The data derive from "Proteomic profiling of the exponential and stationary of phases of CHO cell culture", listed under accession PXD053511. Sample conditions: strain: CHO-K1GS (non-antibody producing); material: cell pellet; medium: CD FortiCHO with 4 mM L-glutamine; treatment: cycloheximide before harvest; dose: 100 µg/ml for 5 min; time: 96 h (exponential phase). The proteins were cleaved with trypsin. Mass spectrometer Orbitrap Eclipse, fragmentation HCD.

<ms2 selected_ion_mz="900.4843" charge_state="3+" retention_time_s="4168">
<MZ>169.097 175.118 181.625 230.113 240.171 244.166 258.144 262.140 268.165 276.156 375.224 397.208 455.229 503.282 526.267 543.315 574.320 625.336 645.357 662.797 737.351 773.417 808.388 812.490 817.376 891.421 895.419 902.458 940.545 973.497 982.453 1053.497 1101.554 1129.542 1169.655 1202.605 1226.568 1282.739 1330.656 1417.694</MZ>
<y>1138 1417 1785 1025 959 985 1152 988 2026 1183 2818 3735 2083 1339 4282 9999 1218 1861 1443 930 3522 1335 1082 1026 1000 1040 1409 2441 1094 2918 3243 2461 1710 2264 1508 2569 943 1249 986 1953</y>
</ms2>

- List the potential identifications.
    KELINTLQTQLSQTQAEQAAQLDK, near certain

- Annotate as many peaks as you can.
  - b2, 258.14
- y2, 262.14
- y3, 375.22
- y4, 503.28
- y5, 574.32
- y6, 645.36
- y7, 773.42
- b7, 812.49
- y8, 902.46
- b8, 940.55
- y9, 973.50
- y10, 1101.55
- b10, 1169.66
- y11, 1202.61
- b11, 1282.74
- y12, 1330.66
- y13, 1417.69

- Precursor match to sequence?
  The m/z should be 900.4785 in theory, so the error is +6.4 ppm.

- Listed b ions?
  b2, b7, b8, b10 and b11.